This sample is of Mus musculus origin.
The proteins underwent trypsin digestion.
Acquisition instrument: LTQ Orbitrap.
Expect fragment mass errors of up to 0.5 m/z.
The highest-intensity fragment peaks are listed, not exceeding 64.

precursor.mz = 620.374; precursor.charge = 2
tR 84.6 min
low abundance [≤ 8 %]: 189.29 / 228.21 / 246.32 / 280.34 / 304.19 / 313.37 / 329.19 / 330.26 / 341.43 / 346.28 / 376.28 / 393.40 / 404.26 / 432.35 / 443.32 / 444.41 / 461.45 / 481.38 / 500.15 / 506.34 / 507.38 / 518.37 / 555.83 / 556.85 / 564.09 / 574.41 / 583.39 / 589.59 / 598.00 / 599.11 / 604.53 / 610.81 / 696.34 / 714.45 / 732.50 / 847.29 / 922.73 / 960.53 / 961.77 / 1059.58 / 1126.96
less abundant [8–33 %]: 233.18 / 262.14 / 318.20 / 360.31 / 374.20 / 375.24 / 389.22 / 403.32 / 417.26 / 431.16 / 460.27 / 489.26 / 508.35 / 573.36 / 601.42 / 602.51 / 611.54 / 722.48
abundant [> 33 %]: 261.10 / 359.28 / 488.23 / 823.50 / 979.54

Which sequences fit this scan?
IFGVTTLDIVR(+6)
Posterior probability: 99%

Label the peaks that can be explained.
823.50 → y7
979.54 → y9
261.10 → b2
601.42 → b6-18
722.48 → y6
233.18 → a2
611.54 → precursor-18^2+
389.22 → a4
318.20 → b3
403.32 → y7-18^2+
417.26 → b4
508.35 → y4
393.40 → y3
732.50 → b7
714.45 → b7-18
518.37 → b5
280.34 → y2
960.53 → b9
1059.58 → b10

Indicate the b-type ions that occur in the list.
b2, b3, b4, b5, b7, b9 and b10.

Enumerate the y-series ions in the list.
y2, y3, y4, y6, y7 and y9.

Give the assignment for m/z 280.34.
That's y2 at m/z 280.34, in other words the last 2 residues (VR), charge 1+.

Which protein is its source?
Malate dehydrogenase, mitochondrial (Mdh2, P08249), residues 166 to 176.